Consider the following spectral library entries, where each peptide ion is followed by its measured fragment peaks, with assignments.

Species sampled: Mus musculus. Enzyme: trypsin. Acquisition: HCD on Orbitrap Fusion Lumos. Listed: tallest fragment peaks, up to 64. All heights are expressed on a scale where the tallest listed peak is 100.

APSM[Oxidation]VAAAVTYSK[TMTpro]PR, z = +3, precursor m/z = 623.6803
(110.071, 6); (136.076, 7) [immonium Y]; (141.102, 31) [a2+]; (143.081, 5) [internal-AA]; (169.097, 20) [b2+]; (175.119, 13) [y1+]; (178.261, 43); (185.092, 8) [internal-PS]; (210.025, 8); (214.119, 10) [internal-AAA];
(219.117, 6); (230.170, 22); (235.075, 18) [internal-SM[Oxidation]]; (238.118, 9) [b3-H2O+]; (242.150, 6) [internal-VAA]; (256.129, 9) [b3+]; (272.172, 10) [y2+]; (305.214, 17) [whole tag]; (313.187, 6) [internal-VAAA]; (314.117, 8) [internal-PSM[Oxidation]-H2O];
(323.225, 5); (332.128, 18) [internal-PSM[Oxidation]]; (334.143, 11) [internal-SM[Oxidation]V]; (339.166, 7) [b4-CH4SO+]; (385.154, 9) [b4-H2O+]; (388.288, 15); (403.165, 16) [b4+]; (403.198, 6); (431.196, 7) [internal-PSM[Oxidation]V]; (438.236, 6) [b5-CH4SO+];
(451.321, 59); (474.238, 8) [a5+]; (502.236, 6) [b5+]; (522.357, 6); (528.312, 8) [y6++]; (577.844, 18) [y7++]; (578.667, 8); (579.381, 6); (600.000, 5) [y14+++]; (600.334, 7) [y14+++ 13C];
(602.346, 6) [prec-CH4SO+++]; (605.395, 6); (613.365, 34) [y8++]; (648.885, 62) [y9++]; (683.899, 7); (684.403, 100) [y10++]; (733.937, 48) [y11++]; (775.454, 16) [y12-CH4SO++]; (791.506, 10) [y4+]; (807.452, 6) [y12++];
(809.965, 7); (818.971, 26) [y13-CH4SO++]; (850.972, 11) [y13++]; (954.566, 17) [y5+]; (1055.616, 38) [y6+]; (1140.635, 6); (1141.644, 10); (1154.689, 21) [y7+]; (1211.671, 7); (1212.678, 18);
(1225.727, 17) [y8+]; (1296.758, 12) [y9+]; (1311.748, 6); (1367.795, 11) [y10+]
Probability correct: 0.99

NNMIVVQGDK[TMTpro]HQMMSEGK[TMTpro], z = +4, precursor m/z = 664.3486
(104.053, 11) [immonium M]; (110.071, 6) [immonium H]; (167.045, 6); (171.149, 6); (178.266, 6); (184.072, 25); (185.165, 7) [internal-IV-CO]; (195.040, 14); (201.098, 10) [a2+]; (212.067, 39) [b2-NH3+];
(213.160, 8) [internal-IV]; (217.137, 12) [internal-MI-CO]; (229.093, 100) [b2+]; (230.170, 9); (245.132, 10) [internal-MI]; (267.109, 9); (305.215, 9) [whole tag]; (315.112, 6); (326.081, 13); (343.107, 28) [b3-NH3+];
(344.201, 6) [internal-MIV]; (360.134, 54) [b3+]; (388.288, 10); (428.196, 13); (435.742, 8); (451.320, 13) [y1+]; (456.191, 7) [b4-NH3+]; (473.218, 7) [b4+]; (485.277, 7); (491.257, 6);
(501.261, 6); (508.342, 43) [y2+]; (520.813, 6); (534.810, 8); (543.324, 6); (549.307, 9); (561.977, 6) [y9+++]; (598.840, 16); (614.825, 6); (619.327, 7) [y11+++];
(619.661, 9) [y11+++ 13C]; (637.385, 18) [y3+]; (655.383, 10); (656.008, 6); (656.339, 18); (695.036, 23) [y13+++]; (720.903, 7); (722.386, 6); (724.418, 42) [y4+]; (728.059, 33) [y14+++];
(729.882, 6); (765.753, 18) [y15+++]; (809.433, 7) [y16+++]; (842.468, 7) [y9++]; (855.458, 33) [y5+]; (928.487, 13) [y11++]; (962.485, 6); (964.993, 6); (984.005, 6) [y12-NH3++]; (986.498, 32) [y6+];
(1011.515, 7); (1014.528, 9); (1042.052, 6) [y13++]; (1114.557, 12) [y7+]
Probability correct: 0.99

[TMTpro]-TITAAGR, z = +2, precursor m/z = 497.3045
(100.051, 2); (112.087, 6) [immonium R-NH3]; (115.087, 3); (116.071, 4); (157.108, 2) [y1-H2O+]; (158.093, 19) [y1-NH3+]; (172.108, 5); (173.092, 4); (175.119, 34) [y1+]; (178.256, 2);
(178.266, 2); (198.087, 2); (215.114, 14) [y2-NH3+]; (230.170, 9); (232.141, 5) [y2+]; (232.177, 3); (244.129, 2) [internal-TAA]; (286.151, 11) [y3-NH3+]; (301.696, 7); (303.178, 5) [y3+];
(305.215, 5) [whole tag]; (321.210, 3); (337.214, 8); (357.189, 3) [y4-NH3+]; (362.238, 2); (374.215, 7) [y4+]; (406.262, 14) [b1+]; (458.235, 4) [y5-NH3+]; (475.262, 7) [y5+]; (475.292, 8);
(488.300, 7) [prec-H2O++]; (501.337, 2) [b2-H2O+]; (519.347, 12) [b2+]; (571.320, 2) [y6-NH3+]; (576.368, 2); (588.347, 9) [y6+]; (602.384, 11) [b3-H2O+]; (620.395, 19) [b3+]; (663.436, 3) [a4+]; (673.422, 5) [b4-H2O+];
(689.394, 6); (691.432, 23) [b4+]; (746.417, 4); (761.427, 2); (762.476, 13) [b5+]; (764.440, 13); (775.441, 2); (776.445, 2); (777.445, 3); (789.439, 5);
(791.447, 5); (793.453, 5); (795.456, 5); (815.450, 5); (816.445, 12); (818.452, 11); (821.462, 15); (833.467, 100); (836.477, 82); (837.480, 86);
(839.484, 88); (862.466, 7); (863.469, 11); (868.483, 5)
Probability correct: 0.99